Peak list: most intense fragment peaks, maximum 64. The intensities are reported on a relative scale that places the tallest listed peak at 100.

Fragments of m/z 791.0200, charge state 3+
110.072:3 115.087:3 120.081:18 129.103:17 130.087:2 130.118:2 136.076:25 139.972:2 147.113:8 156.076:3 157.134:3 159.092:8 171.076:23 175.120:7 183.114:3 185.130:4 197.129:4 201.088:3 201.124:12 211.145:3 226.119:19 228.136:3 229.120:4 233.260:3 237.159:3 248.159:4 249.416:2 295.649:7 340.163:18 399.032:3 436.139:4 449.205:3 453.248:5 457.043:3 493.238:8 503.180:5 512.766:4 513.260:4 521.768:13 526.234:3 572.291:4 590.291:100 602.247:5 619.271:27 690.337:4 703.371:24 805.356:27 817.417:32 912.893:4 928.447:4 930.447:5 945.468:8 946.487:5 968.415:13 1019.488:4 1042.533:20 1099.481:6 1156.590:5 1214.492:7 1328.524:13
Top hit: (+42.01)-EDSFVWYMDNPQNLPSGSSR, 90%
Calculated mass: 2370.0223 Da
Protein match: Pleckstrin homology domain-containing family A member 1 (PLEKHA1, Q9HB21)
Location: 36-55
Organism: Homo sapiens
Order taken from the database: E1-N10, S16-S19
What each peak is: immonium F 120.081, immonium Y 136.076, immonium W 159.092, y1 175.120, internal-LP 211.145, internal-PQ 226.119, internal-NL 228.136, y6++ 295.649, internal-NPQ 340.163, internal-DSFV 449.205, internal-PQNL 453.248, y5 493.238, b4-H2O 503.180, y10-H2O++ 512.766, y10-NH3++ 513.260, y10++ 521.768, y6 590.291, b5-H2O 602.247, y7 703.371, y8 817.417, y9-NH3 928.447, y9 945.468, y10 1042.533

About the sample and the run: Sampled organism(s): Homo sapiens. The digesting enzyme was trypsin. Peptide fragmentation: HCD.